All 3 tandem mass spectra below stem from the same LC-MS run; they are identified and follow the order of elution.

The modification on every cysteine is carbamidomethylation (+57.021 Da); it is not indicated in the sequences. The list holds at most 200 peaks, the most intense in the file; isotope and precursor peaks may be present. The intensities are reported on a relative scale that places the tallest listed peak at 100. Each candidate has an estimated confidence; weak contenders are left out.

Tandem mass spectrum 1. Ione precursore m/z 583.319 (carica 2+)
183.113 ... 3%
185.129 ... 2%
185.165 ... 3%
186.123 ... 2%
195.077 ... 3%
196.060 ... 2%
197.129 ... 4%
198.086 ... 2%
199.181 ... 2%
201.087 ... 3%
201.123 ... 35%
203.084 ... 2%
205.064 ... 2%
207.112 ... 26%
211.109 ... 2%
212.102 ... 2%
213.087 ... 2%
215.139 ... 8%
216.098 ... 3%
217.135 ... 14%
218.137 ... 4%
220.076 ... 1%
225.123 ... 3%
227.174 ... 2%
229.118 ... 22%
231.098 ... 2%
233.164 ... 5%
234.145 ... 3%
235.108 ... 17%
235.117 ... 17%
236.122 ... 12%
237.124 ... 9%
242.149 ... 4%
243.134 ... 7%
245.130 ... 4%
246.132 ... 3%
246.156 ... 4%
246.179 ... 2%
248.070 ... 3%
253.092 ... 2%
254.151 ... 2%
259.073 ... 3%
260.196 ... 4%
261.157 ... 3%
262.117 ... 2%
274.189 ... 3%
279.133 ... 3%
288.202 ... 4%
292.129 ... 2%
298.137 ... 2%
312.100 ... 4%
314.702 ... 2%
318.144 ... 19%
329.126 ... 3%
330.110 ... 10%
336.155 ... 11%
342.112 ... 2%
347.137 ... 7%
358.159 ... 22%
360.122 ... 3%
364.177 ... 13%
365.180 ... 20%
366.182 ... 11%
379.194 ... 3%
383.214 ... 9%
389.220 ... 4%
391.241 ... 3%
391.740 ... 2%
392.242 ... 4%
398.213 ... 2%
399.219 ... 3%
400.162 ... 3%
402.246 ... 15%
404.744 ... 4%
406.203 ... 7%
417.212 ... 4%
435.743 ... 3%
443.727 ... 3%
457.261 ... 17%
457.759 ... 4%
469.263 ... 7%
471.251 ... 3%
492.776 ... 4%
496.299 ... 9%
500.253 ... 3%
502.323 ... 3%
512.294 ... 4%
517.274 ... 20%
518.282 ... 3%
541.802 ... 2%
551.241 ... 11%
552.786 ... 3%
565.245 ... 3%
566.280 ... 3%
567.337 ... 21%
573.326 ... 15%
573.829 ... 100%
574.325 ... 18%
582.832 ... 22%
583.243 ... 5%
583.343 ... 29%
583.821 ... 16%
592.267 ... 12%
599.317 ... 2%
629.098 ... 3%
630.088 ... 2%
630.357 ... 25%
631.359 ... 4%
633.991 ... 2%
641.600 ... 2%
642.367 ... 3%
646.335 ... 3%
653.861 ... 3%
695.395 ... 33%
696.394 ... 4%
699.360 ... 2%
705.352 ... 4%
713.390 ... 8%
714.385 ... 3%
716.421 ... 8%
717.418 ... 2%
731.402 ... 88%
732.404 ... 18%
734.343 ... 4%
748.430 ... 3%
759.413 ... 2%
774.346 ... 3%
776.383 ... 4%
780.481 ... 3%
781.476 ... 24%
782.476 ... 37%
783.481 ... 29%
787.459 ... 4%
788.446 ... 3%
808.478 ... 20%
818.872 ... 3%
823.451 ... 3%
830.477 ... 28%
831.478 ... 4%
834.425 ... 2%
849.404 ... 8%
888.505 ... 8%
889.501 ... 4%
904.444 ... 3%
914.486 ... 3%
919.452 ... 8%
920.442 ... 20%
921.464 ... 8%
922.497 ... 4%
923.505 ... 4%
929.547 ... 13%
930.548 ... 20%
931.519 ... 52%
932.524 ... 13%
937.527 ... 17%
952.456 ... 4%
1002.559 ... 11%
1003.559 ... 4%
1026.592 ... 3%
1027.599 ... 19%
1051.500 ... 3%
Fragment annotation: y2 +VR = 274.19 | y3 +Q = 402.25 | y4 +D = 517.27 | y5 +L = 630.36 | y6 +T = 731.40 | y7 +V = 830.48 | y8 +T = 931.52 | y9 +A = 1002.56 | b2 +YA = 235.11 | b3 +T = 336.16 | y4-NH3 = 500.25 | y6-H2O = 713.39 | y8-NH3 = 914.49 | y8-H2O 2+ = 457.26 | y9-H2O 2+ = 492.78 | b3-H2O = 318.14 | b4-H2O = 417.21 | a2 = 207.11 | y8-H2O 2+ iso1 = 457.76 | y4 iso1 = 518.28 | y5 iso1 = 631.36 | y6 iso1 = 732.40 | y7 iso1 = 831.48 | y8 iso1 = 932.52 | y9 iso1 = 1003.56
What it could be:
- YATVTLDQVR: secure, 99%
Modified residues: none | Observed mass: 1164.623 Da

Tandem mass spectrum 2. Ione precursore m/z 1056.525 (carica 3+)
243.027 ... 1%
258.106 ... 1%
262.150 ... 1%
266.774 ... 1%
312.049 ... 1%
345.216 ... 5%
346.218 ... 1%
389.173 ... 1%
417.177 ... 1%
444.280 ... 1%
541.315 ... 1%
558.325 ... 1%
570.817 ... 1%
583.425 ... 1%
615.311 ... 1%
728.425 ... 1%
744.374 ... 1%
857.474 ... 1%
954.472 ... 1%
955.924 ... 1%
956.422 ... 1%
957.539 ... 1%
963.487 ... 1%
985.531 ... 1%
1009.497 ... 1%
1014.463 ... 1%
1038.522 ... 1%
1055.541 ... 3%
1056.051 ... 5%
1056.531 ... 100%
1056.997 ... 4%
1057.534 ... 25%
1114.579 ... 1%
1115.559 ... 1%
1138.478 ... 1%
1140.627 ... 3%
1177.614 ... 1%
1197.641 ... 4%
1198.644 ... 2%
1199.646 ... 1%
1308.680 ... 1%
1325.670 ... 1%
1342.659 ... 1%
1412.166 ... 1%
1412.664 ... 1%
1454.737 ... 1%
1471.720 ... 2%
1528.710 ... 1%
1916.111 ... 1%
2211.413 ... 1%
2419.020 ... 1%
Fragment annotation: y3 +PTK = 345.22 | y4 +V = 444.28 | y5 +N = 558.33 | y7 +GL = 728.43 | y8 +E = 857.47 | y11 +PSV = 1140.63 | y11 2+ = 570.82 | y12 +G = 1197.64 | y14 +EQ = 1454.74 | b5 = 541.32 | b9 = 985.53 | b10 +E = 1114.58 | b12 +NN = 1342.66 | b13 +E = 1471.72 | b14 +G = 1528.71 | b19 2+ = 1014.46 | b27 2+ = 1412.17 | y13-NH3 = 1308.68 | b5-H2O 2+ = 262.15 | a9 = 957.54 | QE internal = 258.11 | y3 iso1 = 346.22 | y12 iso1 = 1198.64 | y12 iso2 = 1199.65 | b27 2+ iso1 = 1412.66
What it could be:
- TSRPVETTLENNEGGQEQGPSVEGLNVPTK: probable, 90%
Modified residues: none | Observed mass: 3166.553 Da

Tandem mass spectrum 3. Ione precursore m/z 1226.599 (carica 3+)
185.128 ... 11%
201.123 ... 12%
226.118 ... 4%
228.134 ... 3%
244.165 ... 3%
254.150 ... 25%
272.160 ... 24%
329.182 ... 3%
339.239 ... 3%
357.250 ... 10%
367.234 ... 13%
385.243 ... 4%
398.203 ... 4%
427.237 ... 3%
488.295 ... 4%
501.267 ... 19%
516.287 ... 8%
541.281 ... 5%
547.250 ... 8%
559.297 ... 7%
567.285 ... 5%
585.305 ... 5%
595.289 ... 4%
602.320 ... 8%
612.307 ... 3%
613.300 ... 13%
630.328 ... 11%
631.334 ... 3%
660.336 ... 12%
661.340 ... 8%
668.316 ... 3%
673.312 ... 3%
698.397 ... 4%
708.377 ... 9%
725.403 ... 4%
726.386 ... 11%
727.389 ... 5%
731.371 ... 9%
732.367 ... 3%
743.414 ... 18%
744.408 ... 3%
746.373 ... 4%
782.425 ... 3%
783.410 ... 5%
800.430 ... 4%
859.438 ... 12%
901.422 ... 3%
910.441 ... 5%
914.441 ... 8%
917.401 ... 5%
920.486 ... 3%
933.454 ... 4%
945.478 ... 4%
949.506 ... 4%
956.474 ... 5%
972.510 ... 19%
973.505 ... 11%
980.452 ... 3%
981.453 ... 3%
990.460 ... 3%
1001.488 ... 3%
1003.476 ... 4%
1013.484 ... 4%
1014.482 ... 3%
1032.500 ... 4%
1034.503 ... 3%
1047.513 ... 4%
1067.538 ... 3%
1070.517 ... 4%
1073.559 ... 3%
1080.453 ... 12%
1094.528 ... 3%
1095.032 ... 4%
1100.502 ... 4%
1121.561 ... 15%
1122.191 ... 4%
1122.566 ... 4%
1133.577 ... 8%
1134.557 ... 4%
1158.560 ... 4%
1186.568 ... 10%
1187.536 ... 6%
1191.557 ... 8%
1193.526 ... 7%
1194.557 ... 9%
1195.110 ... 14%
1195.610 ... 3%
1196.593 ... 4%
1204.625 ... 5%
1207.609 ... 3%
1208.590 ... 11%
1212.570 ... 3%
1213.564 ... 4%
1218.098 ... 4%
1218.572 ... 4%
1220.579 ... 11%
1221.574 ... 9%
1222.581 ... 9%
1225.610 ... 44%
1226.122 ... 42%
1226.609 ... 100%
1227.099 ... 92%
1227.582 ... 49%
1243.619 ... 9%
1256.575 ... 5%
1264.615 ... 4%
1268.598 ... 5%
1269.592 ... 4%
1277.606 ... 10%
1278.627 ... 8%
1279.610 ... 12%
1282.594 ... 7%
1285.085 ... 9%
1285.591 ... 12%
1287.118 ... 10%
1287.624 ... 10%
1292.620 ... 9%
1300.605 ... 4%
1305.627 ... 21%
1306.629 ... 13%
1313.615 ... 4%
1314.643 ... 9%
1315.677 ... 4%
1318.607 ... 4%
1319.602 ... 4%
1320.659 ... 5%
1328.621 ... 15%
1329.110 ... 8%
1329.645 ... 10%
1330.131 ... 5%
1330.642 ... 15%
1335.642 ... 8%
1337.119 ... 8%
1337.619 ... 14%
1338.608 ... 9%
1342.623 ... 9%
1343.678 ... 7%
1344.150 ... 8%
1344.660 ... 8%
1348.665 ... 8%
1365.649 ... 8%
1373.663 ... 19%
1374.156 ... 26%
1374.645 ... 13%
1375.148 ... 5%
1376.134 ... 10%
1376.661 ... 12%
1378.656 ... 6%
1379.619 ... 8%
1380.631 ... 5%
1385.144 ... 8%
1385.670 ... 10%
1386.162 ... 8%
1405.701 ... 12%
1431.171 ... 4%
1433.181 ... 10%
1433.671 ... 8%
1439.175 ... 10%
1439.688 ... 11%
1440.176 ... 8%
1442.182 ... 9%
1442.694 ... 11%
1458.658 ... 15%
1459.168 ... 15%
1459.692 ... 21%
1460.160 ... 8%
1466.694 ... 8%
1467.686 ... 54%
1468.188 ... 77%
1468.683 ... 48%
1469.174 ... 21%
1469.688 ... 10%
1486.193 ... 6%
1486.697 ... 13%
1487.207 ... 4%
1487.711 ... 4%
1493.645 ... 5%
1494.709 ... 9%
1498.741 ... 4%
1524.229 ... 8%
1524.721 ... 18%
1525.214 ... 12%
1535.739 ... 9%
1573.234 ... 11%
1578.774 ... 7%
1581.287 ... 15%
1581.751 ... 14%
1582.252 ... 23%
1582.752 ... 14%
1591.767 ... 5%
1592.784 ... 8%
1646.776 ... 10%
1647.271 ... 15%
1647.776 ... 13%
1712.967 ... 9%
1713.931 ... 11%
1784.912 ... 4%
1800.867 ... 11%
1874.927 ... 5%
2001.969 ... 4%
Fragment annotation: y8 = 945.48 | y9 +S = 1032.50 | y10 +T = 1133.58 | y10 2+ = 567.29 | y11 +S = 1220.58 | y13 +SA = 1378.66 | y15 +LS = 1578.77 | y20 = 2001.97 | y20 2+ = 1001.49 | y23 2+ +NQQ = 1186.57 | y26 2+ +SSL = 1330.13 | y27 2+ +S = 1373.66 | y28 2+ +M = 1439.18 | y29 2+ +G = 1467.69 | y30 2+ +L = 1524.23 | y32 2+ +MN = 1646.78 | b2 +LA = 185.13 | b3 +S = 272.16 | b4 +L = 385.24 | b5 +M = 516.29 | b6 +N = 630.33 | b7 +L = 743.41 | b8 +G = 800.43 | b31 2+ = 1535.74 | y25-H2O 2+ = 1277.61 | y29-H2O 2+ = 1458.66 | b3-H2O = 254.15 | b4-H2O = 367.23 | b6-H2O = 612.31 | b6-NH3 = 613.30 | b7-H2O = 725.40 | b7-NH3 = 726.39 | b8-H2O = 782.43 | b8-NH3 = 783.41 | b9-NH3 = 914.44 | b27-NH3 2+ = 1314.64 | a3 = 244.17 | a4 = 357.25 | LQS internal = 329.18 | b6 iso1 = 631.33 | b7-NH3 iso1 = 727.39 | y11 iso1 = 1221.57 | y11 iso2 = 1222.58 | y26 2+ iso1 = 1330.64 | y27 2+ iso1 = 1374.16 | y28 2+ iso1 = 1439.69 | y29-H2O 2+ iso1 = 1459.17 | y29 2+ iso1 = 1468.19 | y29 2+ iso2 = 1468.68 | y29 2+ iso3 = 1469.17 | y30 2+ iso1 = 1524.72 | y30 2+ iso2 = 1525.21 | y32 2+ iso1 = 1647.27 | y32 2+ iso2 = 1647.78
What it could be:
- LASLMNLGMSSSLNQQGAHSALSSASTSSHNLQSIF picked at isotope +1: probable, 90%
Modified residues: none | Observed mass: 3676.775 Da (M+1 peak)

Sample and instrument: Material from Homo sapiens was analysed. Sample conditions: material: cell lysate tryptic digest; method: 1D RP UHPLC-MS/MS, 360 min gradient. Precursor fragmentation: HCD.